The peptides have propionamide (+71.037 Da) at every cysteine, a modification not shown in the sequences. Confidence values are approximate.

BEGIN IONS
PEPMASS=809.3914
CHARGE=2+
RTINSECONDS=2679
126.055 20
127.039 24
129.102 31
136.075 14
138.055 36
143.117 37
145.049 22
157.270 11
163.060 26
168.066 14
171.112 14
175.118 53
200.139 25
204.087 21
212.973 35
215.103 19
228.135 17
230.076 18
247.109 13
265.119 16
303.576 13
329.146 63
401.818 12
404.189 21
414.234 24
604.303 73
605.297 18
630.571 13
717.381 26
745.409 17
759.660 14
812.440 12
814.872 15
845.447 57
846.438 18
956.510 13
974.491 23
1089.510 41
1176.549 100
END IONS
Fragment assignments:
mz,ion
175.118,y1 +R
404.189,y3 +ND
604.303,y5 +SI
717.381,y6 +I
845.447,y8 +GA
974.491,y9 +E
1089.510,y10 +D
1176.549,y11 +S
215.103,b2 +VD
329.146,b3 +N
200.139,int(NL-CO)
228.135,int(NL)
230.076,int(DN)
First choice: VDNLSDEGAISINDR, probability 99%
Modified residues: none | Calculated monoisotopic mass: 1616.7642 Da | Mass error: +2.5 ppm | Explained intensity: 52% | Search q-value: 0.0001 | Protein match: Protein transport protein Sec24A (SEC24A, A6QNT8) | Taxon: Bos taurus | Observed mass: 1616.768 Da

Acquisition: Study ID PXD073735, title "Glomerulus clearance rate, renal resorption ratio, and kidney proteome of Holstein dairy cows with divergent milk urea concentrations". Origin (species): Bos taurus. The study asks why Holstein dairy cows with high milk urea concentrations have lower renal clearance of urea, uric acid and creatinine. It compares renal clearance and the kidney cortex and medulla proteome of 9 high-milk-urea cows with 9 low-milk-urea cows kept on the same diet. Sample details: strain: German Holstein; material: kidney cortex and medulla; medium: total mixed ration, 15% crude protein. Protein digestion was performed with trypsin. Spectra from Q Exactive HF.